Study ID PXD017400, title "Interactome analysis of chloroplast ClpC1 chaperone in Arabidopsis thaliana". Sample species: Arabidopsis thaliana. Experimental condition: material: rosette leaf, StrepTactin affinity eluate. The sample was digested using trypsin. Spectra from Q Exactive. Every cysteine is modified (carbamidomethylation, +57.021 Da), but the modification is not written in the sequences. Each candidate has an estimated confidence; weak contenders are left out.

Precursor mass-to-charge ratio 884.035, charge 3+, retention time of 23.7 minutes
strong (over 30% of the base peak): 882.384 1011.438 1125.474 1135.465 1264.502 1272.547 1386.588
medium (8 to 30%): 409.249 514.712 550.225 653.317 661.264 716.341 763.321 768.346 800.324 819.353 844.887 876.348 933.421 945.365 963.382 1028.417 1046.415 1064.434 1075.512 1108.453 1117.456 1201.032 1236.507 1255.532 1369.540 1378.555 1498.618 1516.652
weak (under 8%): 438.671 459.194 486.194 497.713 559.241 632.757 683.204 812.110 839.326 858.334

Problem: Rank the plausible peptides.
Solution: FSSHSDGTGSTAENFNENDEDYVK [0.99]

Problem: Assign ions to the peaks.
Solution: 409.249: y3 +YVK | 653.317: y5 +ED | 768.346: y6 +D | 882.384: y7 +N | 1011.438: y8 +E | 1125.474: y9 +N | 1272.547: y10 +F | 1386.588: y11 +N | 459.194: b4 | 661.264: b6 +SD | 876.348: b9 +GTG | 438.671: b9^2+ | 963.382: b10 +S | 1064.434: b11 +T | 1135.465: b12 +A | 1264.502: b13 +E | 632.757: b13^2+ | 1378.555: b14 +N | 763.321: b15^2+ +F | 497.713: y8-NH3^2+ | 1108.453: y9-NH3 | 1255.532: y10-NH3 | 1369.540: y11-NH3 | 1498.618: y12-NH3 | 858.334: b9-H2O | 945.365: b10-H2O | 1046.415: b11-H2O | 1117.456: b12-H2O | 559.241: b12-H2O^2+

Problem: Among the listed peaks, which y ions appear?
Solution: y3, y5, y6, y7, y8, y9, y10 and y11.

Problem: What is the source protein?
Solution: Bifunctional nuclease 2 (BBD2, Q93VH2), residues 70 to 93; it is shared, with other genes numbering 1.

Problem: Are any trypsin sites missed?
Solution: Zero.

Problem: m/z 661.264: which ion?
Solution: The ion b6 gives the peak at m/z 661.264; it corresponds to the first 6 residues (FSSHSD), charge 1+.